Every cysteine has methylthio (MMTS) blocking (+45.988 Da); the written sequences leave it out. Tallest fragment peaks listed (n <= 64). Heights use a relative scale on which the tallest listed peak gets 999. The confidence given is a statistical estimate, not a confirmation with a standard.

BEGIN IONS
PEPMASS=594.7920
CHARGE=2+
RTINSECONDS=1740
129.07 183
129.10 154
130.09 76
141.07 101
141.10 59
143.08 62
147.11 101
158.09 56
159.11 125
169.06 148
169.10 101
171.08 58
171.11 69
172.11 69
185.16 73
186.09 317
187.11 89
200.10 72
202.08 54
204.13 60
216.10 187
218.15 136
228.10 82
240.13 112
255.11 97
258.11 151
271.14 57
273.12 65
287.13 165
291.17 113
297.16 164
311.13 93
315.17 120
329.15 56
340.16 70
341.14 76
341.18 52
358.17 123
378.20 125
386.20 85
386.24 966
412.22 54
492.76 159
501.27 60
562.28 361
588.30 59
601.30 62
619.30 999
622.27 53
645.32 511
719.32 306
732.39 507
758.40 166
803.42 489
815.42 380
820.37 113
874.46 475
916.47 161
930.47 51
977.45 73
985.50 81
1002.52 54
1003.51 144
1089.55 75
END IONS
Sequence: ANSTGLGSDPAAK, probability 90%
Mods: none | Elemental formula: C48H81N15O20 | Precursor mass error: -7.4 ppm | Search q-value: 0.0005 | Protein's organism: Marchantia polymorpha | Neutral mass: 1187.569 Da
Annotated peaks: 129.10 y1-H2O, 130.09 y1-NH3, 147.11 y1, 158.09 a2, 169.06 b2-NH3, 186.09 b2, 218.15 y2, 240.13 int(PAA), 255.11 b3-H2O, 273.12 b3, 315.17 int(GLGS), 386.24 y4, 501.27 y5, 588.30 y6, 601.30 b7, 645.32 y7, 758.40 y8, 815.42 y9, 916.47 y10, 985.50 y11-H2O, 1003.51 y11
Probable second peptide in the scan: GAELTPSGSEDK (2+, m/z 595.78): 129.07 b2, 258.11 b3, 622.27 y6, 719.32 y7, 820.37 y8

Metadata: The origin of the sample is Marchantia polymorpha. enzyme=trypsin. Instrument used: Orbitrap Exploris 480. Fragmentation used: HCD.